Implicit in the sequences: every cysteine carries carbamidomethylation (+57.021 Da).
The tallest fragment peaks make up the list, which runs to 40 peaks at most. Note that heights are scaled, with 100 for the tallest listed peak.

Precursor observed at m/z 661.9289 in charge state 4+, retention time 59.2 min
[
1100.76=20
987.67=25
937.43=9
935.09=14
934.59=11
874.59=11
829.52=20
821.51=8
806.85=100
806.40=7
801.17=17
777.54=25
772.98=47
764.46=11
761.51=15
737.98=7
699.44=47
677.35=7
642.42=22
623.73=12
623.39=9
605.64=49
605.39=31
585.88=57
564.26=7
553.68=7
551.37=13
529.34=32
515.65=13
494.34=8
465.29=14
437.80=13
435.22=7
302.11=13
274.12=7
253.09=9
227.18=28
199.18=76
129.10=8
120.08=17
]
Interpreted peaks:
- y8++, 465.29
- y9++ +K, 529.34
- y10++ +I, 585.88
- y11++ +L, 642.42
- y12++ +N, 699.44
- y13++ +F, 772.98
- y13+++, 515.65
- y14++ +L, 829.52
- y16++ +PL, 934.59
- y16+++, 623.39
- y21+++, 806.85
- y21++++, 605.39
- b2 +LL, 227.18
- b7, 777.54
- b8 +P, 874.59
- b8++, 437.80
- b9 +L, 987.67
- b9++, 494.34
- b10 +L, 1100.76
- b13++ +FNL, 737.98
- y13-NH3++, 764.46
- a2, 199.18
- imm(F), 120.08
- y21++++ 13C, 605.64
- y16+++ 13C, 623.73
- y16++ 13C, 935.09
Top candidate: LLPLRALPLLFNLIKVVPRVFGR - probable, 90%
Formula: C129H218N34O25 | Precursor mass error: +1.2 ppm | Precursor neutral mass: 2643.686 Da | Residues whose order the peaks leave open: P3-L7, V16-R23

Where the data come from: The sample was obtained from Homo sapiens. Digestion of the proteins employed trypsin. These are HCD spectra.